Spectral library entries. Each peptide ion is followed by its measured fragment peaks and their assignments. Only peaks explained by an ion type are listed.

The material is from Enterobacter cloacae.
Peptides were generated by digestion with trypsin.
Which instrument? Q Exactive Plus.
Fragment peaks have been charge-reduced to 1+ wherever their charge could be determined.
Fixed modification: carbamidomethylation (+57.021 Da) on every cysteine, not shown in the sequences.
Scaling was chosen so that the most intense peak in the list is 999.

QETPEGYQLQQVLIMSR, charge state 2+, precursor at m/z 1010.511
175.119 114 y1
199.107 58 int TP
227.102 83 int PE
258.109 124 b2
262.152 91 y2
284.125 77 int PEG
341.147 78 b3-H2O
359.158 103 b3
393.193 234 y3
506.278 195 y4
619.364 194 y5
846.496 106 y7
974.546 230 y8
1001.515 156 precursor-H2O(2+)
1087.632 239 y9
1215.698 145 y10
1435.785 241 y12
1661.875 999 y14
Chance of being right: 99%